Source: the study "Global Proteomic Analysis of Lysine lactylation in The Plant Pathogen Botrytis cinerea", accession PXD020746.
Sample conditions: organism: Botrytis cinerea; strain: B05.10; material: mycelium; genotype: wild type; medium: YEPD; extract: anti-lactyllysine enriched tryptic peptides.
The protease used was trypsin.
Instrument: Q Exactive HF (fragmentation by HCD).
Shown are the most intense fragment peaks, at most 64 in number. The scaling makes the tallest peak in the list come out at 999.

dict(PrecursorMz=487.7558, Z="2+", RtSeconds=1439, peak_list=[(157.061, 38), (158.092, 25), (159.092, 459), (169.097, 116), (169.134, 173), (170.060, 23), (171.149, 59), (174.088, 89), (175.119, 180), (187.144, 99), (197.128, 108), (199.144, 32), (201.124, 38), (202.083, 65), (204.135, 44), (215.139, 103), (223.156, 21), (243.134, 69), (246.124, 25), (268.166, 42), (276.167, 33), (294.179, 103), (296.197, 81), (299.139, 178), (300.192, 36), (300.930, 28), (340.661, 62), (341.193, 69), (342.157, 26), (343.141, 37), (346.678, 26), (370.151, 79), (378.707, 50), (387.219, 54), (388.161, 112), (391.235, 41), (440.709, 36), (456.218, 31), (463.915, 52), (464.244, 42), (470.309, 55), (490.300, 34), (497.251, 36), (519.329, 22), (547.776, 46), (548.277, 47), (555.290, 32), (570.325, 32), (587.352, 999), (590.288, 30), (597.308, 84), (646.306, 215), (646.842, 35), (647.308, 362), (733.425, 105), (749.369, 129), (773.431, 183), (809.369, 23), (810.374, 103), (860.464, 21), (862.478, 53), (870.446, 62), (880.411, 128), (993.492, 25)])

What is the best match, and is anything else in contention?
1. NSWPK[hydroxyisobutyryl]TR	probable

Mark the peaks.
587.352 y4, 159.092 Imm-W, 773.431 y5, 175.119 y1, 388.161 b3, 294.179 y4^2, 174.088 a2, 370.151 b3-H2O, 202.083 b2, 387.219 y5^2, 378.707 y5-NH3^2, 490.300 y3, 276.167 y2, 570.325 y4-NH3, 158.092 y1-NH3, 860.464 y6

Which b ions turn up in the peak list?
b2 and b3.

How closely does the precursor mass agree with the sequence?
The m/z calculates to 487.7563, so the error is -1.1 ppm.

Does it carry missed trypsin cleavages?
Count: 0.